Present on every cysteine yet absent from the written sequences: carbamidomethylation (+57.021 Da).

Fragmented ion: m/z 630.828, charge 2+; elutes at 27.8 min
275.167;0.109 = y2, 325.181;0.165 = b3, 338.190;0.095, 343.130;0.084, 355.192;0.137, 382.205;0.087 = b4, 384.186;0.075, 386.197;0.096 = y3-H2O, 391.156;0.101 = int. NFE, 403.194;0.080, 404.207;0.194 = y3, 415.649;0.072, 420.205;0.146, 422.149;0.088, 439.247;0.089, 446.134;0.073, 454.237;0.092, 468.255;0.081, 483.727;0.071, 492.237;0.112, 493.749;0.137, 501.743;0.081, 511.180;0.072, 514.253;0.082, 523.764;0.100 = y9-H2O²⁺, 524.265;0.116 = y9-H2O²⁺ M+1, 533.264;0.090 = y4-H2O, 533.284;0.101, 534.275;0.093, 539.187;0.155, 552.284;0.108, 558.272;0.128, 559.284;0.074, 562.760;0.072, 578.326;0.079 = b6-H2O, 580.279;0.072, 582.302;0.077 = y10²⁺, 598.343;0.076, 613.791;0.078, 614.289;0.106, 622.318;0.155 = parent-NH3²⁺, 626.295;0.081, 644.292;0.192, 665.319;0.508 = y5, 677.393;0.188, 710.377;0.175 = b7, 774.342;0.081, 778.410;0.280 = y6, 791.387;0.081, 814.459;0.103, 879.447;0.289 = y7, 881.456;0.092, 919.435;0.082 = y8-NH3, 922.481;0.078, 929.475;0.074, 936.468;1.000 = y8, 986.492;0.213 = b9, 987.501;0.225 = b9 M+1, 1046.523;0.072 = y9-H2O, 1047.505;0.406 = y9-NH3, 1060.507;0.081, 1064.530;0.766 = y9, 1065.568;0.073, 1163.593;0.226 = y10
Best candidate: PVQGTINFEQK
Assignment confidence: firm
Matched intensity: 59%; Bonds covered: 9 of 10; Measured neutral mass: 1259.641 Da

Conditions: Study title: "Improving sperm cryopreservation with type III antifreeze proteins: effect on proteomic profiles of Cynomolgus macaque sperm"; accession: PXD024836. Conditions of this sample: organism: Macaca fascicularis; material: sperm. The protease used was trypsin. Instrument | timsTOF Pro.